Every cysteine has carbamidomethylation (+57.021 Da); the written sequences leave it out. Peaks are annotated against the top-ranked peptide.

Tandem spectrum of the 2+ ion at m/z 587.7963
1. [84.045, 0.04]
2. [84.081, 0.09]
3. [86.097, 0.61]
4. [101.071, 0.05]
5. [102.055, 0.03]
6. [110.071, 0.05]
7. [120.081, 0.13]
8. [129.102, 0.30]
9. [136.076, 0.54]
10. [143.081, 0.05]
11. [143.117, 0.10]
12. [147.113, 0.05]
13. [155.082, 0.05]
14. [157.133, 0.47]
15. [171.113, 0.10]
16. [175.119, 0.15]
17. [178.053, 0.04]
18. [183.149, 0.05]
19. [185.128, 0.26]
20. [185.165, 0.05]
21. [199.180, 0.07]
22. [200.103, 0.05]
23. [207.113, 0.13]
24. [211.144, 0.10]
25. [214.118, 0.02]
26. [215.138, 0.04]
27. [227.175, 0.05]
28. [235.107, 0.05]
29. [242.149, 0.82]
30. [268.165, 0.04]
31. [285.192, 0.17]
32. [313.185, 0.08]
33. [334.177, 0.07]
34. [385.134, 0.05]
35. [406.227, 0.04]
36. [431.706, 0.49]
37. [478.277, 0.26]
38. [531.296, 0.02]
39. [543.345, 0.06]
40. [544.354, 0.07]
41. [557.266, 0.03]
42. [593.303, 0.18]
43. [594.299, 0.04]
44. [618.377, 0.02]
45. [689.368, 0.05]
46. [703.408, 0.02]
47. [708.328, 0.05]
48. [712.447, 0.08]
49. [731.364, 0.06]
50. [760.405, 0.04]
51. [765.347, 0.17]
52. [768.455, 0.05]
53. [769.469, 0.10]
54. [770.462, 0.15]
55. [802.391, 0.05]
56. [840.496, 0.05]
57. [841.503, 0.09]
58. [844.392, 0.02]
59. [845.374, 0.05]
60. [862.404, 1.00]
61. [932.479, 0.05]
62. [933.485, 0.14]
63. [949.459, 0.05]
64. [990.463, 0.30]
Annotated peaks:
175.119	y1 +R
478.277	y4 +GVF
593.303	y5 +D
708.328	y6 +D
765.347	y7 +G
862.404	y8 +P
431.706	y8++
990.463	y10 +GA
185.128	b2 +AL
242.149	b3 +G
313.185	b4 +A
844.392	y8-H2O
845.374	y8-NH3
157.133	a2
285.192	a4
143.117	int. LG-CO
155.082	int. PG
171.113	int. LG
385.134	int. PGDD
86.097	immonium L/I
120.081	immonium F
Possible sequences:
* ALGAPGDDGVFR, probability 99%
Modifications: none
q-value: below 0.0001
From protein: Band 7 domain-containing protein (RAM_23770, A0A9R0NZ31)
Taxon: Amycolatopsis mediterranei
Measured neutral mass: 1173.578 Da
Order not fixed by the main ion series: A1-L2, G9-F11

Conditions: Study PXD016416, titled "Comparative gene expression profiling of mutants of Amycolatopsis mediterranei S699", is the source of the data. The material is from Amycolatopsis mediterranei S699. Sample details: material: cells. The protein sample was treated with trypsin for digestion. The mass spectrometer was Q Exactive.